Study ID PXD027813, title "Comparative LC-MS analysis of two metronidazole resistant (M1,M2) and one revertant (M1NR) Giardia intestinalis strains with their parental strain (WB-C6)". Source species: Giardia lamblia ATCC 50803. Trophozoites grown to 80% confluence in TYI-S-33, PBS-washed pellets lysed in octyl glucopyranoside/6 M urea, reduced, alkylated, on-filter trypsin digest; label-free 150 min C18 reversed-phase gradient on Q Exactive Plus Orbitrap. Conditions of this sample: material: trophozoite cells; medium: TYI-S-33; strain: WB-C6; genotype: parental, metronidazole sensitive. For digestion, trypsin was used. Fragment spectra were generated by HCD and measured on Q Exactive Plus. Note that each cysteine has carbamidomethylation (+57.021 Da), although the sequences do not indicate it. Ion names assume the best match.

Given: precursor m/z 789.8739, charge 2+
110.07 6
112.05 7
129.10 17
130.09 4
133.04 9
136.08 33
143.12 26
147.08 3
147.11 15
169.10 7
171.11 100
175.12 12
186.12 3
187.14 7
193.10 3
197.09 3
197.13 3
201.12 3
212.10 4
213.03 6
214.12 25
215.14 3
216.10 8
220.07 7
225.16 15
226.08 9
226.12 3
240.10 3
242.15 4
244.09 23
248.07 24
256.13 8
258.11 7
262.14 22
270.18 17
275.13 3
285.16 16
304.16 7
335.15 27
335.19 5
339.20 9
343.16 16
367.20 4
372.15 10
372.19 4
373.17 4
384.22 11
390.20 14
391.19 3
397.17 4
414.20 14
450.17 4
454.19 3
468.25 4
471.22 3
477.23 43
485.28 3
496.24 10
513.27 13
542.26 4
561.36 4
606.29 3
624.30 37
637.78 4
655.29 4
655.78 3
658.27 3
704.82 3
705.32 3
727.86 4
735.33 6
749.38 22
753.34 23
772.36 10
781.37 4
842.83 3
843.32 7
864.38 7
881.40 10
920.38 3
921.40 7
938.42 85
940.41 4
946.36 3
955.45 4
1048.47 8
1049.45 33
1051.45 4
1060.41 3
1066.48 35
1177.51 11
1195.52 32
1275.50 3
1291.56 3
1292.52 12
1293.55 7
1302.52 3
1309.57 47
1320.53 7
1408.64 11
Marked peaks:
ion	m/z
y1 +K	147.11
y2 +D	262.14
y3 +Q	390.20
y4 +S	477.23
y5 +F	624.30
y6 +E	753.34
y7 +Q	881.40
y8 +G	938.42
y9 +Q	1066.48
y10 +E	1195.52
y11 +N	1309.57
y12 +V	1408.64
y12(2+)	704.82
b2 +VA	171.11
b3 +V	270.18
b4 +N	384.22
b5 +E	513.27
b9	955.45
y1-H2O	129.10
y1-NH3	130.09
y3-H2O	372.19
y3-NH3	373.17
y5-H2O	606.29
y6-H2O	735.33
y7-NH3	864.38
y8-NH3	921.40
y9-H2O	1048.47
y9-NH3	1049.45
y10-H2O	1177.51
y11-H2O	1291.56
b4-NH3	367.20
b5-NH3	496.24
a2	143.12
internal VN-CO	186.12
internal VN	214.12
internal SQ	216.10
internal NE-H2O	226.08
internal EQ-H2O	240.10
internal NE	244.09
internal EQ	258.11
internal AVN	285.16
internal VNE	343.16
internal NEQ	372.15
internal AVNE	414.20
internal VNEQ	471.22
y12(2+) 13C	705.32
Candidate: VAVNEQGQEFSQDK
ID confidence: 0.99
Also possible: none in contention
PTMs: none
Monoisotopic mass: 1577.7322 Da
Precursor mass error: +0.7 ppm
Protein's organism: Giardia intestinalis
Measured neutral mass: 1577.733 Da
Specificity: one end was not made by the enzyme
Residues whose order the peaks leave open: V1-A2